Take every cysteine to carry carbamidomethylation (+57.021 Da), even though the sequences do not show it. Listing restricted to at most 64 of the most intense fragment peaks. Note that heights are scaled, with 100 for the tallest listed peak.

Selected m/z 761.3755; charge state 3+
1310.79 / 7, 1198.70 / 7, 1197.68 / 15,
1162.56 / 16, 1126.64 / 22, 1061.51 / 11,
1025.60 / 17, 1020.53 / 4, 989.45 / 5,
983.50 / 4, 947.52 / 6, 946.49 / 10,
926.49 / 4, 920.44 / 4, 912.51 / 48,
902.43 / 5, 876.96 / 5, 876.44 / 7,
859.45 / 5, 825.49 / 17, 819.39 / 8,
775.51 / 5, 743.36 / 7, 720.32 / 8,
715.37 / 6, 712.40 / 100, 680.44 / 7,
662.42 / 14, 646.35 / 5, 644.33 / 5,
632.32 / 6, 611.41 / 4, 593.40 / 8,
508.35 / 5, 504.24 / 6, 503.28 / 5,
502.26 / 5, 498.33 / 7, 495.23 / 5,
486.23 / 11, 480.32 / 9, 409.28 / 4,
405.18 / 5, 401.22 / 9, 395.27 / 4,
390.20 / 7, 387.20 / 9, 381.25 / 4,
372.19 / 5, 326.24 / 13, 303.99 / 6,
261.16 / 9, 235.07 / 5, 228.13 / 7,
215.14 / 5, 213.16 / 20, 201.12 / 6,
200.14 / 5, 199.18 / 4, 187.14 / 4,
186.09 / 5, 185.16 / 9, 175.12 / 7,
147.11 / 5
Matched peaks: y1 +K 147.11, y2 +N 261.16, y3 +E 390.20, y4 +L 503.28, y5 +E 632.32, y7 +VQ 859.45, y8 +S 946.49, y9 +D 1061.51, y10 +T 1162.56, b2 +M[Oxidation]S 235.07, b4 +GL 405.18, b5 +V 504.24, b7 +TD 720.32, b8 +V 819.39, b9 +T 920.44, y3-H2O 372.19, y6-NH3 743.36, b5-H2O 486.23, b9-H2O 902.43, b10-H2O 989.45
Sequence: M[Oxidation]SGLVTDVTSLTDSVQELENK, high, 99%
PTMs: oxidation on M1
Chemical formula: C94H160N24O39S
Explained intensity: 23%
Backbone bonds with an ion: 15 of 20
Protein match: Inhibitor of nuclear factor kappa-B kinase-interacting protein (IKBIP, A2VE53)
Order taken from the database: M1-S2, G3-L4, T6-D7, S10-L11, V15-Q16
Probable co-eluting peptide: VLLATLSIPITPER/2 at m/z 761.96, with y1 175.12, b2 213.16, b3 326.24, y3 401.22, b5 498.33, y4 502.26, b6 611.41, y6 712.40, y7 825.49, y8 912.51, y9 1025.60, y10 1126.64, y11 1197.68

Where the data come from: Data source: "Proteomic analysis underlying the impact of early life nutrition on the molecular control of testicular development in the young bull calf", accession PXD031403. The sample originates from Bos taurus. Recorded for this sample: material: testes parenchyma. Digest: trypsin. Recorded with HCD fragmentation (instrument: Q Exactive).